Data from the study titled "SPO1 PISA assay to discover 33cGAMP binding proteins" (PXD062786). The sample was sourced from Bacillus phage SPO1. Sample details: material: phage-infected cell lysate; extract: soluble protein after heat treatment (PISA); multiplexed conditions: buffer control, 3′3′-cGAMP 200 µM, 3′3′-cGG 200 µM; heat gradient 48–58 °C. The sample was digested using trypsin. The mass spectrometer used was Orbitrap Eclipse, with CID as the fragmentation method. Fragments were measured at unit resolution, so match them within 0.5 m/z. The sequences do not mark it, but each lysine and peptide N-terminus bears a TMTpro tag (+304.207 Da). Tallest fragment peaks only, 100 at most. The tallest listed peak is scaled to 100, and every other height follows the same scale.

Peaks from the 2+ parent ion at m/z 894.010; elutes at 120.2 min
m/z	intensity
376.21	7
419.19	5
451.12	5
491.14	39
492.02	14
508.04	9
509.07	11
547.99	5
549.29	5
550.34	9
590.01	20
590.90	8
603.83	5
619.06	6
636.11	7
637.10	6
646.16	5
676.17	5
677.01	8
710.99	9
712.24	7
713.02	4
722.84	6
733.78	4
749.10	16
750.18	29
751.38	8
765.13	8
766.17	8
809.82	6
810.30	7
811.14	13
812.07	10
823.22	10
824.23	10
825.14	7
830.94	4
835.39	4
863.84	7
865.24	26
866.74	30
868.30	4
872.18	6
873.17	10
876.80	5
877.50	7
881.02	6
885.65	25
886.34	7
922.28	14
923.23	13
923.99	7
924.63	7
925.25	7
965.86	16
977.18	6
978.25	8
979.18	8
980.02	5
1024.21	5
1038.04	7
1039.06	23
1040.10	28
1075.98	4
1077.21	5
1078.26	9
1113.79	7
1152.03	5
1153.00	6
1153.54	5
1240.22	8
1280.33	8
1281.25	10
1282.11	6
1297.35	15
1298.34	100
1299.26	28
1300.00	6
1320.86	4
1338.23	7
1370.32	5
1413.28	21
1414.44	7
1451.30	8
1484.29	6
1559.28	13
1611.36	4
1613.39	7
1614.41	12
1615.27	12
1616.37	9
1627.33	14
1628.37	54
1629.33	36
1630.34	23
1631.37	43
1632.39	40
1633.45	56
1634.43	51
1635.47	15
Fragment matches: 419.19 b1; 810.30 b4
Proposed peptide: NEYVLDIQGK - 90%
Theoretical neutral mass: 1786.0122 Da; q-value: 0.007; Neutral mass: 1786.005 Da; Stretches of unproven order: E2-V4, L5-K10